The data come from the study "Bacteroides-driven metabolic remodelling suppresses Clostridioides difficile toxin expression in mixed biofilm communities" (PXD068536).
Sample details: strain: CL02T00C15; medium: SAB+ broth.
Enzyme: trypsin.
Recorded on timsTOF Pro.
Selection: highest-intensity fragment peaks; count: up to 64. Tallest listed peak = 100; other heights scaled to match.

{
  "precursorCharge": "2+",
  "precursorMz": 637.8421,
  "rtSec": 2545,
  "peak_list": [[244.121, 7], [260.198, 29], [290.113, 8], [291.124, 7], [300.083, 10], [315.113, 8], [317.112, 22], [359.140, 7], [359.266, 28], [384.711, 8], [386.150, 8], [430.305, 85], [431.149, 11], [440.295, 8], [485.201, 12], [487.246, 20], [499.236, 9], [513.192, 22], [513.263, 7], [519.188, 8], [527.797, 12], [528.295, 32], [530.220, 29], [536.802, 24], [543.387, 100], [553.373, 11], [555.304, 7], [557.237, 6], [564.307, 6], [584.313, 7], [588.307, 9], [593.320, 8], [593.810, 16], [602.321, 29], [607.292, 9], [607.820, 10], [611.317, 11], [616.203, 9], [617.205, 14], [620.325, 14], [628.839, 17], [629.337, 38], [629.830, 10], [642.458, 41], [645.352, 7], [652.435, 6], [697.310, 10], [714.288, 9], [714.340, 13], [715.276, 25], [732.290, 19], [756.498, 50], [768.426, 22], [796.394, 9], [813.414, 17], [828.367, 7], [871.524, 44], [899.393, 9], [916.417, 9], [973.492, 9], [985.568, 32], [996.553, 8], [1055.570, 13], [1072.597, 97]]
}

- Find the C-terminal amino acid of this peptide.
  K, that is, lysine.

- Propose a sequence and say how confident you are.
  AMSNDNVIAVLK [high]

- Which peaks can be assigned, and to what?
  543.387 = y(5), 1072.597 = y(10), 430.305 = y(4), 756.498 = y(7), 871.524 = y(8), 642.458 = y(6), 629.337 = prec-NH3^2, 985.568 = y(9), 528.295 = y(10)-NH3^2, 602.321 = y(11)^2, 260.198 = y(2), 359.266 = y(3), 715.276 = b(7)-NH3, 536.802 = y(10)^2, 317.112 = internal SND, 732.290 = b(7), 628.839 = prec-H2O^2, 593.810 = y(11)-NH3^2, 1055.570 = y(10)-NH3, 527.797 = y(10)-H2O^2, 431.149 = internal SNDN, 616.203 = b(6)-NH3, 899.393 = b(9)-NH3, 916.417 = b(9), 714.288 = b(7)-H2O, 386.150 = b(4)-H2O, 519.188 = b(5), 593.320 = y(11)-H2O^2, 290.113 = b(3), 828.367 = b(8)-NH3

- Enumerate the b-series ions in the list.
  b3, b5, b7 and b9.

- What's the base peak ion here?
  The ion observed at m/z 543.387 is y(5). It represents the last 5 residues (IAVLK), charge 1+.